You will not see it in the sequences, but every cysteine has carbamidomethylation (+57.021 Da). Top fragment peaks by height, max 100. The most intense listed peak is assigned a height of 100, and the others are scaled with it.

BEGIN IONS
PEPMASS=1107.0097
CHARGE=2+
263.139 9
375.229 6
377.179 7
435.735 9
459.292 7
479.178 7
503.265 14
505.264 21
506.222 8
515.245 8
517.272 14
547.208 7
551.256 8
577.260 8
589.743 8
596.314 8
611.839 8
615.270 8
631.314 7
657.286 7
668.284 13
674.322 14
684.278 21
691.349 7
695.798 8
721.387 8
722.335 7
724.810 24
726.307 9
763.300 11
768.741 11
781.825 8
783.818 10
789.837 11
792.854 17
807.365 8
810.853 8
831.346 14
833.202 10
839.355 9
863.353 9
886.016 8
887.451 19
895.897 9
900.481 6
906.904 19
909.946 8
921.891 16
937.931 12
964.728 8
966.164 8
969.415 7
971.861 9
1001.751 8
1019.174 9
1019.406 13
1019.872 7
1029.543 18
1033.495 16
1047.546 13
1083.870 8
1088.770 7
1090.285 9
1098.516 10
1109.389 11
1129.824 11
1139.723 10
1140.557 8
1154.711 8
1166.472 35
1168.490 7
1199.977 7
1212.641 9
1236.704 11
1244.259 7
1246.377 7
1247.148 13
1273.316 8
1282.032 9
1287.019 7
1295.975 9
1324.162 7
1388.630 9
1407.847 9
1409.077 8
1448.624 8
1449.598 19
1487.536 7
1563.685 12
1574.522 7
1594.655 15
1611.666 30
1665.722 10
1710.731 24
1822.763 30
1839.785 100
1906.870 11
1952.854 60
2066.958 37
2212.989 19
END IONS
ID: GYGPDGHFGMFPANYVELIE
Match confidence: high, 99%
Molecular formula: C103H141N23O30S
Calculated monoisotopic mass: 2211.9935 Da
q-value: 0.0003
From protein: Drebrin-like protein (Dbnl, Q62418)
Protein positions: 417-436
Precursor neutral mass: 2212.005 Da
Residues whose order the peaks leave open: G1-G6, G9-M10, P12-N14
Annotated peaks: 1839.785 -> b17 | 1952.854 -> b18 | 1166.472 -> b11 | 1822.763 -> b17-NH3 | 1611.666 -> b15 | 724.810 -> b14²⁺ | 1710.731 -> b16 | 505.264 -> YVEL internal | 684.278 -> b7 | 1029.543 -> y9-H2O | 1033.495 -> b19²⁺ | 1594.655 -> b15-NH3 | 503.265 -> y4 | 831.346 -> b8 | 1019.406 -> b10 | 1047.546 -> y9 | 506.222 -> NYVE internal | 1448.624 -> b14 | 547.208 -> b6

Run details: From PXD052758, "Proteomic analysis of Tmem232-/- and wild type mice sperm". Sample origin: Mus musculus. Conditions of this sample: material: sperm from caudal epididymis; time: 8 weeks old; multiplexed genotypes: Tmem232 knockout and wild type. Digested with trypsin. Run on timsTOF Pro. Peaks come from MaxQuant's processed lists, in which most multiply charged fragments are given as 1+.